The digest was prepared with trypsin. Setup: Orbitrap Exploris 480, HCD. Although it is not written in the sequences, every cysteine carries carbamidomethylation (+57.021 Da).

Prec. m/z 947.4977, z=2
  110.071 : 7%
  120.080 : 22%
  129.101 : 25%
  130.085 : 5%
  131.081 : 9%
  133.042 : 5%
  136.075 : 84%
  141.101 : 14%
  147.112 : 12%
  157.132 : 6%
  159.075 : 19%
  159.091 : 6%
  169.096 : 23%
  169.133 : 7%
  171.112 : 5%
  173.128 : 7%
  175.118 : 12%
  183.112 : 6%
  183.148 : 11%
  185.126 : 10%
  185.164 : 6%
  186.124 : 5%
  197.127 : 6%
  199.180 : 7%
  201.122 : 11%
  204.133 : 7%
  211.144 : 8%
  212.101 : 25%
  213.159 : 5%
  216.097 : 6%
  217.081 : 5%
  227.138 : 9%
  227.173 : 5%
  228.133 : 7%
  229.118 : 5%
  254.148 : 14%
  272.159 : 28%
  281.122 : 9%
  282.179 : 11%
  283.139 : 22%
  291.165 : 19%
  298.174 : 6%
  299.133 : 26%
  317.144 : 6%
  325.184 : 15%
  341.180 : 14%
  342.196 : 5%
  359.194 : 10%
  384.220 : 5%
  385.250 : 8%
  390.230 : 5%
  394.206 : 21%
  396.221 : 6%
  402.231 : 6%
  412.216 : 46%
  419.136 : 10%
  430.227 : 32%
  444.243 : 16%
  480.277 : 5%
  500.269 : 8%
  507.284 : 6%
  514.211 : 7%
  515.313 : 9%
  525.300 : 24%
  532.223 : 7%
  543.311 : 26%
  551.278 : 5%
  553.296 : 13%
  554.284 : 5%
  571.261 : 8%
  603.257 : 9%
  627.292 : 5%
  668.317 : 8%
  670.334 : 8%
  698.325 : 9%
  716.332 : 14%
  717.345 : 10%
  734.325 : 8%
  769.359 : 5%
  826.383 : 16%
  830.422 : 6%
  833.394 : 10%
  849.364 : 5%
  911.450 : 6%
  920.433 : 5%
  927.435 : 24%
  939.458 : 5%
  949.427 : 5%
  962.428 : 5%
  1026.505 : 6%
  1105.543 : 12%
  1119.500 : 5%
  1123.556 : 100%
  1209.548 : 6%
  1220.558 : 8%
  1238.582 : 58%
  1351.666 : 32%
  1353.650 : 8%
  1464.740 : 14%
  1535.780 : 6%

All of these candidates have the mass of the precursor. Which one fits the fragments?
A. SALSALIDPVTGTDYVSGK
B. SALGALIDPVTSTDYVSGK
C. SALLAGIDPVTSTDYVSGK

SALSALIDPVTGTDYVSGK, candidate A.

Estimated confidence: 0.99
Peak identities: [(129.101, "y(1)-H2O"), (130.085, "y(1)-NH3"), (131.081, "a(2)"), (136.075, "immonium Y"), (147.112, "y(1)"), (157.132, "internal AL-CO"), (159.075, "b(2)"), (169.133, "internal PV-CO"), (173.128, "internal LS-CO"), (183.112, "internal LS-H2O"), (185.126, "internal AL"), (186.124, "y(2)-H2O"), (197.127, "internal PV"), (199.180, "internal LI-CO"), (201.122, "internal LS"), (204.133, "y(2)"), (217.081, "internal TD"), (227.173, "internal LI"), (229.118, "internal ID"), (254.148, "b(3)-H2O"), (272.159, "b(3)"), (291.165, "y(3)"), (298.174, "internal PVT"), (341.180, "b(4)-H2O"), (359.194, "b(4)"), (390.230, "y(4)"), (402.231, "a(5)"), (412.216, "b(5)-H2O"), (430.227, "b(5)"), (515.313, "a(6)"), (525.300, "b(6)-H2O"), (543.311, "b(6)"), (553.296, "y(5)"), (668.317, "y(6)"), (769.359, "y(7)"), (826.383, "y(8)"), (927.435, "y(9)"), (1026.505, "y(10)"), (1105.543, "y(11)-H2O"), (1123.556, "y(11)"), (1238.582, "y(12)"), (1351.666, "y(13)"), (1464.740, "y(14)"), (1535.780, "y(15)")]